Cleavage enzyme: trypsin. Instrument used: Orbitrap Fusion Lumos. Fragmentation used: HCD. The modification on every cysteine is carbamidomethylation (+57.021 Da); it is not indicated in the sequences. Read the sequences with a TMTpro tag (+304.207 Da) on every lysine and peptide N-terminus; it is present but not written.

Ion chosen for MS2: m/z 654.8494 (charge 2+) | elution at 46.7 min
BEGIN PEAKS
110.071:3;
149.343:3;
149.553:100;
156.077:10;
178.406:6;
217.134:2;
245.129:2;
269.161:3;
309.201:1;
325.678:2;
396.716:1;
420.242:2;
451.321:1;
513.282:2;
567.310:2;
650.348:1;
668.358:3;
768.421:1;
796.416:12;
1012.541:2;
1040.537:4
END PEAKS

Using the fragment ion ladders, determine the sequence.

The precursor at m/z 654.8494 with charge 2+ has a neutral mass of 1307.684 Da.

y ions in order from the C-terminus, measured from water plus a proton (19.018):
y1 156.077: +137.059 = H
y2 269.161: +113.084 = L/I
y4 513.282: +244.121 = a gap (could be F + P, or L/I + M, in either order)
Spacing between the final y ion and MH+: 795.41 = a stretch of undetermined residues

Reading from the N-terminal end, the b series starts at a proton (1.007):
b1 420.242: +419.235 = D with the terminal +304.21
b2 567.310: +147.068 = F
b3 668.358: +101.048 = T
b4 796.416: +128.058 = Q
b6 1040.537: +244.121 = a gap (could be F + P, or L/I + M, in either order)
Last b ion to whole peptide (MH+, less water): 250.14 = a gap (could be H + L/I, in either order)

These singly charged ions give only part of the sequence: DFTQ<244.121>LH. L = Leu or Ile.

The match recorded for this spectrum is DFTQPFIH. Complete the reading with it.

244.121: PF, 244.121 by calculation
Calculated mass 1307.683 Da; observed 1307.684 Da.

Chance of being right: 99%
Peak identities: {"imm H": 110.07, "y1": 156.08, "y2": 269.16, "b1": 420.24, "y4": 513.28, "b2": 567.31, "b3-H2O": 650.35, "b3": 668.36, "a4": 768.42, "b4": 796.42, "a6": 1012.54, "b6": 1040.54}